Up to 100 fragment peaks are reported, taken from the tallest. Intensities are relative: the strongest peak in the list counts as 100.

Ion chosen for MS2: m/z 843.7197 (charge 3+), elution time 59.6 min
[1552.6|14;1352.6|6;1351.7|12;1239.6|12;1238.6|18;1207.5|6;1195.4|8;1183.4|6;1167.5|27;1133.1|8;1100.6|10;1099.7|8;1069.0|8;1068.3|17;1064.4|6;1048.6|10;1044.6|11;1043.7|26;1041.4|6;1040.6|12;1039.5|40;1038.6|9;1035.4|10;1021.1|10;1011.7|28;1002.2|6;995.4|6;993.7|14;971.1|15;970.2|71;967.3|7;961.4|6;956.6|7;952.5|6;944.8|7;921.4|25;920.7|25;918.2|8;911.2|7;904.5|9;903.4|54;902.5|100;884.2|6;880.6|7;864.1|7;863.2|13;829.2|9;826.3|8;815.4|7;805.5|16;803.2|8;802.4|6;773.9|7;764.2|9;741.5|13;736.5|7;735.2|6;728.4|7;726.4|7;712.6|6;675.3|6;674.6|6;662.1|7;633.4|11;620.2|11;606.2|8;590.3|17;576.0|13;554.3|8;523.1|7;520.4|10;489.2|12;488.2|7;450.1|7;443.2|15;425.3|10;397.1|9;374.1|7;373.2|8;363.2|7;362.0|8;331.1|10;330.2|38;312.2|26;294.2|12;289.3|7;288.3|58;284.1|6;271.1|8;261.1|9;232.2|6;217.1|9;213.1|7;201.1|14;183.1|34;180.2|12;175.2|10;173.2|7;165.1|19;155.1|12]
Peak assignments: y1+ +R (175.2) | y2+ +I (288.3) | y5+ +TED (633.4) | y8+ +PAT (902.5) | y9+ +H (1039.5) | y9++ (520.4) | y10+ +Q (1167.5) | y11+ +A (1238.6) | y11++ (620.2) | y12+ +L (1351.7) | y16++ (920.7) | y17++ +V (970.2) | y18++ +M[Oxidation] (1043.7) | y2-NH3+ (271.1) | y15++ or b15++ (863.2) | y8+ 13C (903.4) | y9+ 13C (1040.6) | y11+ 13C (1239.6) | y12+ 13C (1352.6)
Candidate: [Carbamyl]-ASEIM[Oxidation]VDDEELAQHPATTEDIR [0.80]

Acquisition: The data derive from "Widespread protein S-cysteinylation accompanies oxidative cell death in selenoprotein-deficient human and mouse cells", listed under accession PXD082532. The study's record names Homo sapiens and Mus musculus. The sample: extract: in-gel tryptic digest. Cleaved with trypsin. Peptides were fragmented with HCD and the spectra were recorded on Orbitrap Fusion Lumos. The fragment scans are low resolution (about ±0.5 m/z).